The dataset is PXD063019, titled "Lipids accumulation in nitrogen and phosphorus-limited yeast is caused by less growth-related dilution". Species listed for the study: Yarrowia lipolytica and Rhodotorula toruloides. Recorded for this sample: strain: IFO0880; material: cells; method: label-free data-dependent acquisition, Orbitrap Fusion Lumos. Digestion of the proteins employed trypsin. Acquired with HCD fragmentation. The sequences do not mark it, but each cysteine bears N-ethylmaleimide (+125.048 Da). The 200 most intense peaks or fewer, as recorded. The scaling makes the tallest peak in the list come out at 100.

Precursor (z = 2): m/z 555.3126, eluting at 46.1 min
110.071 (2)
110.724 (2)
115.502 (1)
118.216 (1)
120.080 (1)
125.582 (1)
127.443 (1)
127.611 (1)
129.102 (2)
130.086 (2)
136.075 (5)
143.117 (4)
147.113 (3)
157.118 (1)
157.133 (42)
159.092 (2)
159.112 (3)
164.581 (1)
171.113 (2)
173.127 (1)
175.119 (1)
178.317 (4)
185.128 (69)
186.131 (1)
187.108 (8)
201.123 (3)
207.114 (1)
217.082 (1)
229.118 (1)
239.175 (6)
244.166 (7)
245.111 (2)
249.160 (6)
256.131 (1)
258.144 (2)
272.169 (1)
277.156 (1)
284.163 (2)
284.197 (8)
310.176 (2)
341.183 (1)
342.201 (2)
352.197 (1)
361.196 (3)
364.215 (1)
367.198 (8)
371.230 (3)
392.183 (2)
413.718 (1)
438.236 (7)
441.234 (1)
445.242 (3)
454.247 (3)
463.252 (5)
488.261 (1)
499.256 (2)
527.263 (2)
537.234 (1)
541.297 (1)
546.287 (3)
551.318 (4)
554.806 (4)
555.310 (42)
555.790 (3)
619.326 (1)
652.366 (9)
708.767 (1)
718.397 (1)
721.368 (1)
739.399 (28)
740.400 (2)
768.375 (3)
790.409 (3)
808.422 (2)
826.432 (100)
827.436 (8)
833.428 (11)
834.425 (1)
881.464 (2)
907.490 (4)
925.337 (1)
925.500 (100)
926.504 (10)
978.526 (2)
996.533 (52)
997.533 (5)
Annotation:
mz,ion
129.102,y1-H2O
130.086,y1-NH3
136.075,imm(Y)
143.117,AV-CO internal
147.113,y1
157.133,a2
159.112,VS-CO internal
171.113,AV internal
185.128,b2
186.131,b2 13C
187.108,VS internal
258.144,AVS internal
284.197,b3
310.176,y2
361.196,y7-H2O^2+
367.198,y3
371.230,b4
413.718,y8^2+
438.236,y4
454.247,y9-H2O^2+
463.252,y9^2+
541.297,b6-H2O
551.318,y5
555.310,precursor^2+
652.366,y6
739.399,y7
740.400,y7 13C
808.422,y8-H2O
826.432,y8
827.436,y8 13C
907.490,y9-H2O
925.500,y9
926.504,y9 13C
978.526,y10-H2O
996.533,y10
997.533,y10 13C
Putative peptide: IAVSSTLAGYK (near certain, 99%)
Matched intensity: 84%; Bond coverage: 10 of 10; Neutral mass: 1108.611 Da